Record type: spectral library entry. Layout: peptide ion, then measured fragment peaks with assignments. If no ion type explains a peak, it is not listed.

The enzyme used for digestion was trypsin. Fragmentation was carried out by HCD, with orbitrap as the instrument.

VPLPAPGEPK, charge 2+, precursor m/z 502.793
129.10 <15.4> <y1-H2O>
130.09 <9.9> <y1-NH3>
141.10 <8.5> <PA-CO internal>
147.11 <18.3> <y1>
169.10 <18.2> <PA internal>
169.13 <48.1> <a2>
183.15 <68.9> <PL-CO internal>
197.13 <79.0> <b2>
211.14 <46.8> <PL internal>
244.16 <45.4> <y2>
284.12 <45.7> <PGE internal>
310.21 <6.5> <b3>
348.19 <34.1> <y7++>
430.23 <5.2> <y4>
452.21 <29.0> <PAPGE internal>
527.28 <88.6> <y5>
598.32 <6.8> <y6>
695.37 <100.0> <y7>
808.45 <15.6> <y8>
Assignment confidence: very strong

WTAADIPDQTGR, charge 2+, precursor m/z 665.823
143.08 <4.0> <AA internal>
159.09 <70.5> <W immonium>
173.09 <5.5> <TA internal>
175.12 <5.9> <y1>
215.12 <4.3> <y2-NH3>
258.11 <4.2> <AAD internal>
260.14 <21.7> <a2>
270.12 <21.9> <b2-H2O>
288.13 <24.5> <b2>
337.17 <5.6> <y6++>
341.16 <26.3> <b3-H2O>
359.16 <6.9> <TAAD internal>
461.25 <30.0> <y4>
656.30 <6.8> <y6-NH3>
673.32 <100.0> <y6>
786.41 <37.5> <y7>
901.44 <30.2> <y8>
972.47 <27.0> <y9>
1043.51 <58.0> <y10>
Assignment confidence: very strong

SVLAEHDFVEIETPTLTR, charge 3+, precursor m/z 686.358
120.08 <29.4> <F immonium>
159.11 <41.0> <a2>
175.12 <10.9> <y1>
187.11 <23.5> <b2>
215.14 <8.9> <TL internal>
243.13 <11.7> <EI internal>
294.18 <32.3> <y5++>
344.70 <10.9> <y6++>
490.30 <10.5> <y4>
587.35 <100.0> <y5>
688.40 <64.7> <y6>
752.36 <15.1> <b7>
799.43 <20.4> <y7-H2O>
817.44 <54.0> <y7>
871.43 <8.1> <a8>
899.43 <31.2> <b8>
930.53 <16.7> <y8>
998.50 <35.1> <b9>
1059.57 <12.3> <y9>
1127.54 <72.9> <b10>
1240.61 <12.3> <b11>
Assignment confidence: very strong